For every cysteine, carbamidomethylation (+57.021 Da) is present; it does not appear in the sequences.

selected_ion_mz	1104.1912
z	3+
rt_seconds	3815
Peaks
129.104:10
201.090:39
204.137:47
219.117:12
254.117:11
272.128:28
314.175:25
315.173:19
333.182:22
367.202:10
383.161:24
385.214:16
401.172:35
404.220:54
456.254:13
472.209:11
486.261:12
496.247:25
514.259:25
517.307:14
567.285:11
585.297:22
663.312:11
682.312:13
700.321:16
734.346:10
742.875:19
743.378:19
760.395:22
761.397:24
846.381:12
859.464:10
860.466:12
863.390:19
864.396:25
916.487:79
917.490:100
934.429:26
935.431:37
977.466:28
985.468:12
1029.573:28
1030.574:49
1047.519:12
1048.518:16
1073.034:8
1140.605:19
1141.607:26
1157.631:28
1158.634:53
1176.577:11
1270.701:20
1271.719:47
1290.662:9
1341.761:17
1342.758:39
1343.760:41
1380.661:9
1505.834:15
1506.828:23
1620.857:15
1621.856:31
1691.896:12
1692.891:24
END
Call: WDNELLEMLNVPESM(+15.99)LPEVHDSSYVYGK (55%); or another sequence or form (45%)
Measured neutral mass: 3309.552 Da
Assigned peaks: y2 at 204.137, y3 at 367.202, y5^2+ at 315.173, y12 at 1380.661, y17^2+ at 977.466, y1-H2O at 129.104

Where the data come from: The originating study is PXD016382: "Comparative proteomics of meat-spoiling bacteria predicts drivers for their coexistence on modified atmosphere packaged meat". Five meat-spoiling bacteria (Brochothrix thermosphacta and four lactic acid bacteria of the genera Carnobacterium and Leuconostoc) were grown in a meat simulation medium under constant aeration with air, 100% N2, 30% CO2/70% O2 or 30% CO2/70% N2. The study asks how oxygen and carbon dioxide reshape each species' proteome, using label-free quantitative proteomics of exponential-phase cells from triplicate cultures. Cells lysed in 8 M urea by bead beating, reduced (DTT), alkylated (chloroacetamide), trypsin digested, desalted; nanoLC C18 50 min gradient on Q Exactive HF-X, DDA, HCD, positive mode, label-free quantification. The sample: material: bacterial cells; medium: meat simulation medium; time: exponential growth phase. The digestion used trypsin. Acquisition: HCD on Q Exactive HF-X.